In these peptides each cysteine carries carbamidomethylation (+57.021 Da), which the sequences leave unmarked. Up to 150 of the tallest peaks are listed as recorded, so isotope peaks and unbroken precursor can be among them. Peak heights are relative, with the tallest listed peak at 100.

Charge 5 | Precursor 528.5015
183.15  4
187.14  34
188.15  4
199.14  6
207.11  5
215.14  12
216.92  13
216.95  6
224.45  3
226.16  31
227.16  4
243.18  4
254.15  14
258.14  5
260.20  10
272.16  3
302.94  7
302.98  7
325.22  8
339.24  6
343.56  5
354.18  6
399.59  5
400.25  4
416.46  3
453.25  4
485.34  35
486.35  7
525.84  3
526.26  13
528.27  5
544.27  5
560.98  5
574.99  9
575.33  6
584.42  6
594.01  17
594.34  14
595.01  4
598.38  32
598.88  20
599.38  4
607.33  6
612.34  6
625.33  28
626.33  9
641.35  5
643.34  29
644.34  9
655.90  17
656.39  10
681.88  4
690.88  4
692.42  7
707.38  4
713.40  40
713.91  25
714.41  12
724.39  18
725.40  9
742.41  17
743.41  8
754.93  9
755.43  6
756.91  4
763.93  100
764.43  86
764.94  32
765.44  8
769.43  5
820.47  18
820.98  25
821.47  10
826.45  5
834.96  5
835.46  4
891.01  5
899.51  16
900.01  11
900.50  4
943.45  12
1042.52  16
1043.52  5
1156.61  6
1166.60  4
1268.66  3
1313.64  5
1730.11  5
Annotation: 187.14 -> internal TI-CO, 188.15 -> internal TI-CO 13C, 199.14 -> internal VV, 215.14 -> internal TI, 226.16 -> internal PK, 227.16 -> internal PK 13C, 243.18 -> y4++, 254.15 -> internal TAV-H2O, 258.14 -> internal VGT, 260.20 -> y2+, 272.16 -> internal TAV, 325.22 -> internal VPK, 339.24 -> internal PKL, 354.18 -> b3-H2O+, 400.25 -> internal KTAV, 485.34 -> y4+, 486.35 -> y4+ 13C, 526.26 -> b5-H2O+, 544.27 -> b5+, 584.42 -> y5+, 598.38 -> y10++, 598.88 -> y10++ 13C, 599.38 -> y10++ 13C2, 625.33 -> b6-H2O+, 643.34 -> b6+, 644.34 -> b6+ 13C, 655.90 -> y11++, 656.39 -> y11++ 13C, 713.40 -> y12++, 713.91 -> y12++ 13C, 714.41 -> y12++ 13C2, 724.39 -> b7-H2O+, 725.40 -> b7-H2O+ 13C, 742.41 -> b7+, 743.41 -> b7+ 13C, 754.93 -> y13-H2O++, 755.43 -> y13-H2O++ 13C, 763.93 -> y13++, 764.43 -> y13++ 13C, 764.94 -> y13++ 13C2, 765.44 -> y13++ 13C3, 820.47 -> y14++, 891.01 -> y16-NH3++, 899.51 -> y16++
Sequences that fit: {"ENKTAVVVGTITDDVRVQEVPKLK": "very strong, 99%"}
Modifications: none
Molecular formula: C115H200N32O38
Theoretical neutral mass: 2637.4701 Da
Matched intensity: 72%
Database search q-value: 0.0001
Order not fixed by the main ion series: E1-A5, G9-T10, V15-E19, P21-K22, L23-K24

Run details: The sample material stems from Homo sapiens. Conditions of this sample: strain: HEK293; material: cells; extract: FLAG immunoprecipitation. Enzyme used for proteolysis: trypsin. These are HCD spectra acquired on Q Exactive HF.